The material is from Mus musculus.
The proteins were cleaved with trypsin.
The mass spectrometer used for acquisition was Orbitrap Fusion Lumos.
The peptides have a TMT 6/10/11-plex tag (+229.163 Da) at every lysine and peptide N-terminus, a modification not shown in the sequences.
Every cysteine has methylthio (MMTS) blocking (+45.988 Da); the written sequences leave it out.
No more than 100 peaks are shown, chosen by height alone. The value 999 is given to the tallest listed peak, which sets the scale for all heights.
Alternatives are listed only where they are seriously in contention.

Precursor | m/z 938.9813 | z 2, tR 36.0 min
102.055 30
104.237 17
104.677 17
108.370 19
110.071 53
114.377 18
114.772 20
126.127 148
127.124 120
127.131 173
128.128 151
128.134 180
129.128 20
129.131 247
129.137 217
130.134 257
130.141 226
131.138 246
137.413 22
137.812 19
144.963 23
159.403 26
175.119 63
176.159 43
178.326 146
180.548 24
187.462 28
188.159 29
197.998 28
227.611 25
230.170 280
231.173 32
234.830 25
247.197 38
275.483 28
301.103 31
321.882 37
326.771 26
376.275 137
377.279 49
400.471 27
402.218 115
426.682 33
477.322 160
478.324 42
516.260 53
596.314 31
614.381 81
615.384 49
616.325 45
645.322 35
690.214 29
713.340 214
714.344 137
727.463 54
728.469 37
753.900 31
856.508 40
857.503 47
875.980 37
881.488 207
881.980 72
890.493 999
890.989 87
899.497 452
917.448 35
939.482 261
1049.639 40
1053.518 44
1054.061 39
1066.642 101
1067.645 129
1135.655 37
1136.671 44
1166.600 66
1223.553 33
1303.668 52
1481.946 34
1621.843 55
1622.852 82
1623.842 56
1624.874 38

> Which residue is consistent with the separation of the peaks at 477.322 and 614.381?
Peak-to-peak difference 137.059; matches histidine (H), residue mass 137.059.

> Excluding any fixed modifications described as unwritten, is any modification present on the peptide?
Yes, list phosphorylation on S5.

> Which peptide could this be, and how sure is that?
1. GDNQS(ph)PIELHTK (confidence 99%)

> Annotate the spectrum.
imm E = 102.055, imm H = 110.071, reporter ion = 126.127, reporter ion = 127.124, reporter ion = 127.131, reporter ion = 128.128, reporter ion = 128.134, reporter ion = 129.128, reporter ion = 129.131, reporter ion = 129.137, reporter ion = 130.134, reporter ion = 130.141, reporter ion = 131.138, tag ion = 230.170, tag ion M+1 = 231.173, y(1) = 376.275, y(1) M+1 = 377.279, b(2) = 402.218, y(2) = 477.322, y(2) M+1 = 478.324, b(3) = 516.260, y(3) = 614.381, y(3) M+1 = 615.384, b(5)-H3PO4 = 713.340, b(5)-H3PO4 M+1 = 714.344, y(4) = 727.463, y(4) M+1 = 728.469, y(5) = 856.508, y(7) = 1066.642, y(7) M+1 = 1067.645, y(8)-H3PO4 = 1135.655